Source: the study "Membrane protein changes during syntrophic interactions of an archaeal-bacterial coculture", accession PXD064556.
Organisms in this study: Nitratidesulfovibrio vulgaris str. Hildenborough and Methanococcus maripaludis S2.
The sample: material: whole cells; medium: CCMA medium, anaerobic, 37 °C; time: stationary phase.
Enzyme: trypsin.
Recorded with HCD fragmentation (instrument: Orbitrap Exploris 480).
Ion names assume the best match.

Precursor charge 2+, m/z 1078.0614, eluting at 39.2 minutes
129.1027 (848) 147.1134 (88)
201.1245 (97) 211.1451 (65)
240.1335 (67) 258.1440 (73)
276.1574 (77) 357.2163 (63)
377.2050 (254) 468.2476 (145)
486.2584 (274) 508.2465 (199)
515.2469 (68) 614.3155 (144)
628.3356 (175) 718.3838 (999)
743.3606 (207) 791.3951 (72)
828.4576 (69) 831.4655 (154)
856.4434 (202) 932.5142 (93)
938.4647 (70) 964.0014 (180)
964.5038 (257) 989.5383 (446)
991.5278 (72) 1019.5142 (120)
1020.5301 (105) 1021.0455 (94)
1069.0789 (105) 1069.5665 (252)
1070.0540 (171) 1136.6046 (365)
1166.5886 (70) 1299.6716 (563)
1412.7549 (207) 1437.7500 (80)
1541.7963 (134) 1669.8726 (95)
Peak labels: y1-H2O at 129.1027; y1 at 147.1134; a2 at 201.1245; internal-LP at 211.1451; y2-H2O at 258.1440; y2 at 276.1574; b3 at 357.2163; y3 at 377.2050; b4-H2O at 468.2476; b4 at 486.2584; y4 at 508.2465; internal-KEQE at 515.2469; b5 at 614.3155; y6 at 718.3838; b6 at 743.3606; y7 at 831.4655; b7 at 856.4434; y8 at 932.5142; y16++ at 964.0014; y16++ M+1 at 964.5038; y9 at 989.5383; b8 at 1019.5142; y10 at 1136.6046; b9 at 1166.5886; y11 at 1299.6716; y12 at 1412.7549; b12 at 1437.7500; y13 at 1541.7963; y14 at 1669.8726
Candidates:
* DIKEQEIYFGTLPLMTEK, probability 99%
Mods: none
Molecular formula: C98H155N21O31S
Explained intensity: 84%
Backbone bonds with an ion: 15 of 17
From protein: DNA-directed RNA polymerase subunit beta (rpoB, Q727C7)
Protein positions: 114-131
Taxon: Nitratidesulfovibrio vulgaris
Measured neutral mass: 2154.108 Da
Order taken from the database: D1-I2, P13-L14